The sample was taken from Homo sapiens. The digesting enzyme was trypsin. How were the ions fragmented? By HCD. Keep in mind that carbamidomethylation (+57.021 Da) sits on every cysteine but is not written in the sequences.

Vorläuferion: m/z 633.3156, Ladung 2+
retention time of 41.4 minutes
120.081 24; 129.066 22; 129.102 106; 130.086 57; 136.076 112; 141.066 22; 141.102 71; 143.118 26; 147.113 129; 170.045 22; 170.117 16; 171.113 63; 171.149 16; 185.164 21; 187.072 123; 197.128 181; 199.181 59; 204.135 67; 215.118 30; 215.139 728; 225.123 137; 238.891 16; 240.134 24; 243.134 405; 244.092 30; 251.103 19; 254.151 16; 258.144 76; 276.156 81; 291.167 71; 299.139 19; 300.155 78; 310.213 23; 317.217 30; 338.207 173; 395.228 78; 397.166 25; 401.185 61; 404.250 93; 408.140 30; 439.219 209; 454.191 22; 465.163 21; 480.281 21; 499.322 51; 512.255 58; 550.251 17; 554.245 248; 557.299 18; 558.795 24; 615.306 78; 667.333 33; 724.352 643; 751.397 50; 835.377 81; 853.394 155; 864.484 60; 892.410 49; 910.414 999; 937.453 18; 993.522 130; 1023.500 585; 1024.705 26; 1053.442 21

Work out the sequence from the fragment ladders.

Precursor m/z 633.3156, charge 2+, neutral mass 1264.617 Da.

Start at 19.018 (water plus a proton) and follow the y series from the C-terminus:
y1 147.113: +128.095 = K
y2 276.156: +129.043 = E
y3 439.219: +163.063 = Y
y4 554.245: +115.026 = D
y5 667.333: +113.088 = L/I
y6 724.352: +57.019 = G
y7 853.394: +129.042 = tentatively E
y8 910.414: +57.020 = G
y9 1023.500: +113.086 = L/I
From the last y ion to the whole peptide (MH+): 242.12 = possibly E + L/I, or K + N

So far the sequence reads [gap 242.12]LG[gap 129.042]GLDYEK, with masses in place of the unread parts. Mass does not tell L from I, so L stands for either.

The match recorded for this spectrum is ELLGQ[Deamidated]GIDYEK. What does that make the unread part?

- EL: calculated 242.127, observed 242.12
- Q[Deamidated]: calculated 129.043, observed 129.042
The whole peptide comes to 1264.619 Da, against 1264.617 measured.

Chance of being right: 0.99
Marked peaks:
m/z 129.10: y1-H2O
m/z 130.09: y1-NH3
m/z 136.08: imm Y
m/z 143.12: LG-CO internal
m/z 147.11: y1
m/z 171.11: LG internal
m/z 187.07: GQ[Deamidated] internal
m/z 215.14: a2
m/z 225.12: b2-H2O
m/z 243.13: b2
m/z 244.09: GQ[Deamidated]G internal
m/z 258.14: y2-H2O
m/z 276.16: y2
m/z 300.16: LGQ[Deamidated] internal
m/z 338.21: b3-H2O
m/z 395.23: b4-H2O
m/z 408.14: DYE internal
m/z 439.22: y3
m/z 512.26: y9(2+)
m/z 554.25: y4
m/z 667.33: y5
m/z 724.35: y6
m/z 835.38: y7-H2O
m/z 853.39: y7
m/z 892.41: y8-H2O
m/z 910.41: y8
m/z 1023.50: y9